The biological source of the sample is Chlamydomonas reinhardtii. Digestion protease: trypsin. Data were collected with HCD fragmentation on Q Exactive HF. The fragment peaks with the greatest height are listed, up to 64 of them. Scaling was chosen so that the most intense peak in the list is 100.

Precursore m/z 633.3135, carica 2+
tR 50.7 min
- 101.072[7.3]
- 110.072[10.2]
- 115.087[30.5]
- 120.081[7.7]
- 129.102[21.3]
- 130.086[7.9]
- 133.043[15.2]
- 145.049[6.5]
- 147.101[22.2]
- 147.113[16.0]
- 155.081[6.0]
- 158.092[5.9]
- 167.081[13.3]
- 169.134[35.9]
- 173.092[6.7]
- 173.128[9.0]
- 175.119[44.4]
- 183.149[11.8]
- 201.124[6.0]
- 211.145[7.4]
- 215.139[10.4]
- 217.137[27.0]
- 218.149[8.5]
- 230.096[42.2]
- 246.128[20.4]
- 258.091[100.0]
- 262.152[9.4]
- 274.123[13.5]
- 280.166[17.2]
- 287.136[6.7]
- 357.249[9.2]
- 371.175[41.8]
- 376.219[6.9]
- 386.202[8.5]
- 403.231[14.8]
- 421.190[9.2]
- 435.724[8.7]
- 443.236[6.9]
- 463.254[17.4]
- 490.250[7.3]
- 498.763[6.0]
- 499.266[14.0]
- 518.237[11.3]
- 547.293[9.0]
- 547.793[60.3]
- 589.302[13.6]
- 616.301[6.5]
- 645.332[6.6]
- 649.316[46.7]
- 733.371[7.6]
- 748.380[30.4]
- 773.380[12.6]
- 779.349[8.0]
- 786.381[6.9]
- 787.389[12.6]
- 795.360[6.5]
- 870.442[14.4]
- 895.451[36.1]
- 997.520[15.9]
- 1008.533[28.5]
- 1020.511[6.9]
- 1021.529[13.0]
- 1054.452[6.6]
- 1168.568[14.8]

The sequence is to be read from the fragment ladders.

A precursor at m/z 633.3135 with charge 2+ means a neutral mass of 1264.612 Da.

Reading the y ions from the C-terminus, with water plus a proton (19.018) as the start:
y1 147.113: +128.095 = K
y2 218.149: +71.036 = A
y4 376.219: +158.070 = possibly A + S, or G + T (order not shown)
y5 463.254: +87.035 = S
y? 649.316: +186.062 = possibly W, or A + D, or E + G (order not shown)
y? 748.380: +99.064 = V
y? 895.451: +147.071 = F
y? 1008.533: +113.082 = L/I
y? 1168.568: +160.035 = C(+57.02)
Beyond the last y ion, up to the whole peptide (MH+): 97.05 = P

b ladder, starting at 1.007 for a proton, read from the N-terminus:
b2 258.091: +257.084 = possibly C(+57.02) + P, or E + Q (order not shown)
b3 371.175: +113.084 = L/I

These steps get as far as PC(+57.02)LFV<gap 186.062>S<gap 158.070>AK, leaving the gaps open. Each L may be isoleucine.

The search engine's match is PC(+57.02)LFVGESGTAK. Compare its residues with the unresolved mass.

186.062 Da is GE, whose residues add up to 186.064.
158.070 Da is GT, whose residues add up to 158.069.
Its calculated mass is 1264.612 Da, and the precursor gives 1264.612.

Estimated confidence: almost certain
Ion assignments:
b2	258.091
y7	649.316
a2	230.096
b3	371.175
y9	895.451
y8	748.380
y10	1008.533
y1-18	129.102
y5	463.254
y1	147.113
immonium C(cam)	133.043
y11	1168.568
int(C(+57.02)LF)	421.190
y2	218.149
y1-17	130.086
immonium F	120.081
y4	376.219
y2-17	201.124